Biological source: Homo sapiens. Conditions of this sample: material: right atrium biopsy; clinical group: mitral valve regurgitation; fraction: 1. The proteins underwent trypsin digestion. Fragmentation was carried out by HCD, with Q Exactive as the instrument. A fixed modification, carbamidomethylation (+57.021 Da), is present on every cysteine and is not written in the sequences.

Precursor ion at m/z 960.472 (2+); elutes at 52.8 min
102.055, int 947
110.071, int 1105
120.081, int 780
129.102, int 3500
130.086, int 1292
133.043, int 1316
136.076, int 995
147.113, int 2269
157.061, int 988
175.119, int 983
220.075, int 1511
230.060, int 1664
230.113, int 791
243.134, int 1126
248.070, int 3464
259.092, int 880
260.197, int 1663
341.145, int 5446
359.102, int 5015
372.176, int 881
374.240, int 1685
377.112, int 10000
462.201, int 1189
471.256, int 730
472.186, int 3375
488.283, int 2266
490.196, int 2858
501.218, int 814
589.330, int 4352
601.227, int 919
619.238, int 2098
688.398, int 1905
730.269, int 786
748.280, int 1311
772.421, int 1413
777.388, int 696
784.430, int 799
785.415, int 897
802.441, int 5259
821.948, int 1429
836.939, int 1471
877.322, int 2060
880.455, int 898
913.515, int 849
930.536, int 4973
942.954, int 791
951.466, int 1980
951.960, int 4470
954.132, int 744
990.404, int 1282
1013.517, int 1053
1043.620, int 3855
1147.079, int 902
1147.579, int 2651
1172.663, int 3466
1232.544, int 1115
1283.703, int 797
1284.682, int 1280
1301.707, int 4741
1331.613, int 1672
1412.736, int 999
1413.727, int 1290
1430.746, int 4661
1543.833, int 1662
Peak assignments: b3 (377.112), y7 (802.441), b3-H2O (359.102), y8 (930.536), y11 (1301.707), y12 (1430.746), precursor-NH3^2+ (951.960), y5 (589.330), y9 (1043.620), y1-H2O (129.102), y10 (1172.663), b2 (248.070), b4-H2O (472.186), b4 (490.196), y1 (147.113), y4 (488.283), b5 (619.238), b7 (877.322), precursor-H2O^2+ (951.466), y6 (688.398), y3 (374.240), b11 (1331.613), b2-H2O (230.060), y2 (260.197), y13 (1543.833), a2 (220.075), y14^2+ (836.939), y13^2+ (772.421), a1 (133.043), b6 (748.280), y1-NH3 (130.086), y12-NH3 (1413.727), b8 (990.404), y11-NH3 (1284.682), a4 (462.201), int EL (243.134), b10 (1232.544), y12-H2O (1412.736), immonium E (102.055), b5-H2O (601.227), y15^2+ (880.455), y7-NH3 (785.415), int ELE (372.176), int EE (259.092), y8-NH3 (913.515), int ELEE (501.218), y7-H2O (784.430), y11-H2O (1283.703), b6-H2O (730.269), y4-NH3 (471.256)
What it could be:
1. CSELEEELKNVTNNLK (firm, 99%)
Share of listed intensity explained: 85%
Backbone bonds with an ion: 15 of 15
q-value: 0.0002
From protein: Tropomyosin alpha-3 chain (TPM3, P06753)